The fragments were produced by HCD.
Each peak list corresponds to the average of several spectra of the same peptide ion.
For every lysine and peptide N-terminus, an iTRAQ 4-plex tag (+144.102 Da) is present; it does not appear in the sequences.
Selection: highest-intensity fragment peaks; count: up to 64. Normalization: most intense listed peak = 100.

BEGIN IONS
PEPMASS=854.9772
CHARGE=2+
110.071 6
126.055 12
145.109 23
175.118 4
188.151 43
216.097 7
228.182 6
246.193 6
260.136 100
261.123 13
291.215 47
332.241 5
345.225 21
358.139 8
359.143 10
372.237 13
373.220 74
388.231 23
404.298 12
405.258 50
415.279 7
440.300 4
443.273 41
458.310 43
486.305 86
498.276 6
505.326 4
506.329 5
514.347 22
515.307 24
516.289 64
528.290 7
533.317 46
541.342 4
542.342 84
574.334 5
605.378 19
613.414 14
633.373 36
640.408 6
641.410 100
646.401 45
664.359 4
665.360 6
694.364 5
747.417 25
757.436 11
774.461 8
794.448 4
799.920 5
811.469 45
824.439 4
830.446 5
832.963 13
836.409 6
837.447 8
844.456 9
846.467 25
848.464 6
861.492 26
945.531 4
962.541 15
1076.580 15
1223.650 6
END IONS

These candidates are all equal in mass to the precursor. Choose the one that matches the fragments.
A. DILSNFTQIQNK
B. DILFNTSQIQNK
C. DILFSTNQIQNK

Answer B: DILFNTSQIQNK. b and y ions matched in the spectrum: 9 for A, 15 for B and 11 for C.

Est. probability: 0.99
Matched peaks:
y1	291.215
y2	405.258
y3	533.317
y4	646.401
y5	774.461
y6	861.492
y7	962.541
y8	1076.580
y9	1223.650
b1	260.136
b2	373.220
b3	486.305
b4	633.373
b5	747.417
b6	848.464
y2-NH3	388.231
y3-H2O	515.307
y3-NH3	516.289
y5-NH3	757.436
b6-H2O	830.446
a2	345.225
a3	458.310
a4	605.378
precursor-NH3++	846.467
int. NT	216.097
cleaved tag	145.109